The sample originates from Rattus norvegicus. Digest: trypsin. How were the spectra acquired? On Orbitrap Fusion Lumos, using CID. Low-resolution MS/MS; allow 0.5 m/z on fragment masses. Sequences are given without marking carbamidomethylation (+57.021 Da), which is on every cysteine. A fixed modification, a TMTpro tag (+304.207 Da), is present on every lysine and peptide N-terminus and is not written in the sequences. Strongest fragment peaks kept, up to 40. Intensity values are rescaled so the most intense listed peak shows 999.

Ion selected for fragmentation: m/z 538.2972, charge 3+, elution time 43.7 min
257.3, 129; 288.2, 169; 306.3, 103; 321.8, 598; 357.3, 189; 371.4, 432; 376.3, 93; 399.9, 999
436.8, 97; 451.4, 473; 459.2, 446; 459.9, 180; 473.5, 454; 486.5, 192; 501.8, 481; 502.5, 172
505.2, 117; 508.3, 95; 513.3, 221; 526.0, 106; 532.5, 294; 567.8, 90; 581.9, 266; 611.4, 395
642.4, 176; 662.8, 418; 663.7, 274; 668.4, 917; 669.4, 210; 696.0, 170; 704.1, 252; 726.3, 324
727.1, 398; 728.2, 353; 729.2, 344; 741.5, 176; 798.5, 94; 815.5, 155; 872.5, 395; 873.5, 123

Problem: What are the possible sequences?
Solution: AHEVGFGCK [firm]

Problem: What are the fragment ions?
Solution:
451.4 → y1
611.4 → y2
306.3 → y2++
668.4 → y3
815.5 → y4
872.5 → y5
436.8 → y5++
486.5 → y6++
376.3 → b1
513.3 → b2
257.3 → b2++
642.4 → b3
321.8 → b3++
741.5 → b4
371.4 → b4++
798.5 → b5
399.9 → b5++
473.5 → b6++
501.8 → b7++
581.9 → b8++
532.5 → precursor-H2O+++
669.4 → y3 M+1
873.5 → y5 M+1

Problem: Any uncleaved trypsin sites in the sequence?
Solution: Zero.

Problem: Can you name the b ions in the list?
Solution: b1, b2, b3, b4, b5, b6, b7 and b8.

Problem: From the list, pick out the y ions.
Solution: y1, y2, y3, y4, y5 and y6.